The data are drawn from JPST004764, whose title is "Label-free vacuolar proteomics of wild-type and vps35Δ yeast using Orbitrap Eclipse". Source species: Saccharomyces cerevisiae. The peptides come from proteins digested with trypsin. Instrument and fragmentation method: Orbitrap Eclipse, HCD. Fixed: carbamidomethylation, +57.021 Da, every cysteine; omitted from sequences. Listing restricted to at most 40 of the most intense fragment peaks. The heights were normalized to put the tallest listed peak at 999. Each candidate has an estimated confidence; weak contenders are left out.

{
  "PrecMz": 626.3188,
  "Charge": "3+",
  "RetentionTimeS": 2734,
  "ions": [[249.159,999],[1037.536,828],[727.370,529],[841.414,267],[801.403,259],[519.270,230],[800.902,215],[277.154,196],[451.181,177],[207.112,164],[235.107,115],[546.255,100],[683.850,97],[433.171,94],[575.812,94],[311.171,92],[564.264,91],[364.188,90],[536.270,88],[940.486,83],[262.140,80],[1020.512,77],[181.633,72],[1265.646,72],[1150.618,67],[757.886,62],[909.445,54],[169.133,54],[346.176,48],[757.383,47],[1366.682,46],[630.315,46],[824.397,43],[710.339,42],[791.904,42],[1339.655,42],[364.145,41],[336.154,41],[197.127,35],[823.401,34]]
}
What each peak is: 262.140 y2 +DK, 630.315 y5 +PRD, 727.370 y6 +P, 841.414 y7 +N, 940.486 y8 +V, 1037.536 y9 +P, 519.270 y9++, 1150.618 y10 +L, 575.812 y10++, 1265.646 y11 +D, 1366.682 y12 +T, 683.850 y12++, 757.383 y13++ +F, 800.902 y14++ +S, 277.154 b2 +YI, 364.188 b3 +S, 710.339 y6-NH3, 823.401 y7-H2O, 1020.512 y9-NH3, 791.904 y14-H2O++, 346.176 b3-H2O, 249.159 a2, 169.133 int PV-CO, 197.127 int PV, 207.112 int SF-CO, 235.107 int SF, 311.171 int PVN, 336.154 int SFT, 451.181 int SFTD, 757.886 y13++ 13C, 801.403 y14++ 13C
Peptide matches:
#1 YISFTDLPVNPPRDDK [near certain, 99%]
Error: -1.1 ppm
Explained intensity: 89%
Cleavages seen: 11 of 15
Species: Saccharomyces cerevisiae
Residues the ladder does not order: Y1-I2, P12-D14, D15-K16